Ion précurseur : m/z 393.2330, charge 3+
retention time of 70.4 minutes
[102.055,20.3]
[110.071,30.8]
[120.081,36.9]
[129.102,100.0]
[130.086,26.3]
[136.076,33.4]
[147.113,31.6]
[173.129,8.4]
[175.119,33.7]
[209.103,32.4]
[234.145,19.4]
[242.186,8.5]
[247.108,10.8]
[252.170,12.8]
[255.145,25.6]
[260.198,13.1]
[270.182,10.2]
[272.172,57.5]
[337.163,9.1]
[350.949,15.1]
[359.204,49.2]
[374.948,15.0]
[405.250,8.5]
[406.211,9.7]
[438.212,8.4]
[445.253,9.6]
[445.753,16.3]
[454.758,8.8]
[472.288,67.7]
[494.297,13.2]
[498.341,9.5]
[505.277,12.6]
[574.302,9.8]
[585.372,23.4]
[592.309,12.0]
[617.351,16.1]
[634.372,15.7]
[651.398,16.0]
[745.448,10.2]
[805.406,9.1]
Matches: {"K(fo)LYKDEIIK": "65%", "(fo)-KLYKDEIIK": "20%"}
Assigned peaks for the leading candidate:
[102.055,20.3] = immonium E
[110.071,30.8] = unknown
[120.081,36.9] = unknown
[129.102,100.0] = a1
[130.086,26.3] = y1-NH3
[136.076,33.4] = immonium Y
[147.113,31.6] = y1
[173.129,8.4] = unknown
[175.119,33.7] = unknown
[209.103,32.4] = unknown
[234.145,19.4] = unknown
[242.186,8.5] = a2
[247.108,10.8] = unknown
[252.170,12.8] = b2-H2O
[255.145,25.6] = unknown
[260.198,13.1] = y2
[270.182,10.2] = b2
[272.172,57.5] = b4-H2O^2+
[337.163,9.1] = unknown
[350.949,15.1] = unknown
[359.204,49.2] = unknown
[374.948,15.0] = unknown
[405.250,8.5] = a3
[406.211,9.7] = unknown
[438.212,8.4] = unknown
[445.253,9.6] = unknown
[445.753,16.3] = y7-H2O^2+
[454.758,8.8] = y7^2+
[472.288,67.7] = unknown
[494.297,13.2] = unknown
[498.341,9.5] = unknown
[505.277,12.6] = unknown
[574.302,9.8] = unknown
[585.372,23.4] = unknown
[592.309,12.0] = unknown
[617.351,16.1] = y5
[634.372,15.7] = unknown
[651.398,16.0] = unknown
[745.448,10.2] = y6
[805.406,9.1] = b6
Likely also present: KYNVSIISPR, 3+, precursor 392.90. Ions: 175.12: y1 | 359.20: y3 | 406.21: b3 | 472.29: y4 | 505.28: b4 | 585.37: y5 | 592.31: b5

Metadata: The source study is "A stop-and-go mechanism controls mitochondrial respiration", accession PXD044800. The sample comes from Saccharomyces cerevisiae. Sample conditions: material: mitochondria. Protein digestion was performed with trypsin. The peptides were measured on Orbitrap Exploris 480.